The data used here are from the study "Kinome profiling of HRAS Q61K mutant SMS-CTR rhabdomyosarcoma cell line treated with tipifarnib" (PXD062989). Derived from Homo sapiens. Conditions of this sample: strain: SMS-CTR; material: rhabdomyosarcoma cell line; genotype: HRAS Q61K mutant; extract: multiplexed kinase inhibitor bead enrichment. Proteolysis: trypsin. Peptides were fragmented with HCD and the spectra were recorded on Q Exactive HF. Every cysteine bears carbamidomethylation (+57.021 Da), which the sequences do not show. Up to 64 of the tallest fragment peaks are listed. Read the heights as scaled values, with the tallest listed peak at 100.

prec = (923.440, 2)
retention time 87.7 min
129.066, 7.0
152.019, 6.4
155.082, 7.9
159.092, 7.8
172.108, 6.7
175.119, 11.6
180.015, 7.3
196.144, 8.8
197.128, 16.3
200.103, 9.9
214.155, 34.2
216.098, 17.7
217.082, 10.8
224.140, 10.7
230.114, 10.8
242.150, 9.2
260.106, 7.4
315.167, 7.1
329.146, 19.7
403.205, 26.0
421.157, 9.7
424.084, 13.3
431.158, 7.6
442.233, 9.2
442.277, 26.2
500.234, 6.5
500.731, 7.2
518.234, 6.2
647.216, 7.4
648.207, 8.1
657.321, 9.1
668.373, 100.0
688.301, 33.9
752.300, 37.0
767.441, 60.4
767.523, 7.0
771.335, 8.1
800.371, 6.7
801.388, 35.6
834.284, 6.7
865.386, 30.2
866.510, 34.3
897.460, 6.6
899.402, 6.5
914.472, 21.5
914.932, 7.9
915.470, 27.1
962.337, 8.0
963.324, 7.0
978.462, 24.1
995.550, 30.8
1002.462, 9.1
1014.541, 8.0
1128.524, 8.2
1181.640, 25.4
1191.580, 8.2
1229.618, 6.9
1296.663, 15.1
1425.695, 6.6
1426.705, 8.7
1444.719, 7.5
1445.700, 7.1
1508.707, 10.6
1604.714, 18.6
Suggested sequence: THISDTNVILSM[Oxidation]DNNR, probability 98%
PTMs: oxidation on M12; Molecular formula: C74H124N24O29S; Calculated monoisotopic mass: 1844.8687 Da; Bonds covered: 7 of 15; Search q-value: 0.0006; From protein: Keratin, type II cytoskeletal 1b (KRT77, Q7Z794); Residues: 312-327; Taxon: Homo sapiens; Precursor neutral mass: 1844.865 Da; Residues the ladder does not order: T1-T6, N7-V8, S11-M12
Interpreted peaks: 752.300: y6 | 801.388: y7-CH4SO | 688.301: y6-CH4SO | 865.386: y7 | 403.205: y3 | 978.462: y8 | 914.472: y8-CH4SO | 175.119: y1 | 1191.580: y10 | 914.932: parent-NH3^2+ | 518.234: y4